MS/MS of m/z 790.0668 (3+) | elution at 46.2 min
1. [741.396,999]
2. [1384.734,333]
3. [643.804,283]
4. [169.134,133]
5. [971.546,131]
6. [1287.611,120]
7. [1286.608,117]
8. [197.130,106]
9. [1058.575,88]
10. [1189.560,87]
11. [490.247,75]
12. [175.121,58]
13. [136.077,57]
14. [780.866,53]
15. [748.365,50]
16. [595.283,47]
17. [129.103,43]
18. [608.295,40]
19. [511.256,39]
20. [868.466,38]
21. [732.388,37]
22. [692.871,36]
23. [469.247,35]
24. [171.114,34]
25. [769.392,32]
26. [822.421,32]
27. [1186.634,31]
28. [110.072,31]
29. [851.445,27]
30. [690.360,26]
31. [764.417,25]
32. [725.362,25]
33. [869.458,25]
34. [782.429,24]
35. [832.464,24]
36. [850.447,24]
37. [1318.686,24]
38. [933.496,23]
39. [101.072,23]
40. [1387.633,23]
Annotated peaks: 175.12 [y1 +R], 748.37 [y7], 1189.56 [y11], 595.28 [y11++], 1286.61 [y12 +P], 643.80 [y12++], 769.39 [b8], 868.47 [b9 +V], 850.45 [b9-H2O], 851.45 [b9-NH3], 101.07 [a1], 741.40 [a8], 469.25 [int. PNLSG], 1287.61 [y12 M+1]
Leading candidate: QATPNLSGVITPPTNETGNDSVR
P(correct): 90%
Other candidates: n/a
Modified residues: none | Monoisotopic mass: 2367.1666 Da | Precursor mass error: +5.0 ppm | Matched intensity: 56% | Backbone bonds with an ion: 6 of 22 | Protein's organism: Saccharomyces cerevisiae | Order taken from the database: Q1-G8, I10-T11, P13-E16, T17-V22
Apparently also in the isolation window: VPPTQSPALSIPMSR (2+, m/z 790.93): 197.13 [b2], 490.25 [y4], 971.55 [y9], 1058.58 [y10], 1186.63 [y11], 1384.73 [y13]

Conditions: Taxon: Saccharomyces cerevisiae. Sample conditions: material: mitochondria; genotype: wild type; method: Orbitrap Exploris 480, DDA positive mode. The sample was digested using trypsin. Fragmentation mode: HCD.